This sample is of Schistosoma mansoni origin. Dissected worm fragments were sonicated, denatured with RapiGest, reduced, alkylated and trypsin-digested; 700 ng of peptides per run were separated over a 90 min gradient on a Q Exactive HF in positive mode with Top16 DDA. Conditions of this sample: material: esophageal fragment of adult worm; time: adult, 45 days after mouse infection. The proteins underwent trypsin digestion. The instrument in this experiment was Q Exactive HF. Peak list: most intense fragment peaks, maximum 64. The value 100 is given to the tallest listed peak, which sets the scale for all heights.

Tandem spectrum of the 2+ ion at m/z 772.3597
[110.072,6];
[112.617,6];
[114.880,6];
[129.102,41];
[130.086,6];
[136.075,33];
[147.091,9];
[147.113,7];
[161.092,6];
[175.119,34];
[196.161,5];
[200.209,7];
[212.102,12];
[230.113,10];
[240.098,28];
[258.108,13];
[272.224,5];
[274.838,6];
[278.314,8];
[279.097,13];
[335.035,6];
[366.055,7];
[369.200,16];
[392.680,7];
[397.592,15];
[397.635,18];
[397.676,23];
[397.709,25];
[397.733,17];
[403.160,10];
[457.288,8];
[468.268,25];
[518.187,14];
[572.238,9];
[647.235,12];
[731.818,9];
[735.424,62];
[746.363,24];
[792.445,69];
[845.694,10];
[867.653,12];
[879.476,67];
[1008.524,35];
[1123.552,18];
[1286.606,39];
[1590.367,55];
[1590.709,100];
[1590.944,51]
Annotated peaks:
mz,ion
175.119,y1 +R
369.200,y2 +H(+57.02)
468.268,y3 +V
735.424,y6 +PGI
792.445,y7 +G
879.476,y8 +S
1008.524,y9 +E
1123.552,y10 +D
1286.606,y11 +Y
258.108,b2 +QE
240.098,b2-H2O
403.160,b3-H2O
518.187,b4-H2O
647.235,b5-H2O
230.113,a2
212.102,internal GPG
279.097,internal YD
110.072,imm(H)
136.075,imm(Y)
Sequence: QEYDESGPGIVH(+57.02)R - 90%
PTMs: carbamidomethylation on H12
Bond coverage: 9 of 12
Observed mass: 1542.705 Da
Stretches of unproven order: Q1-E2, P8-I10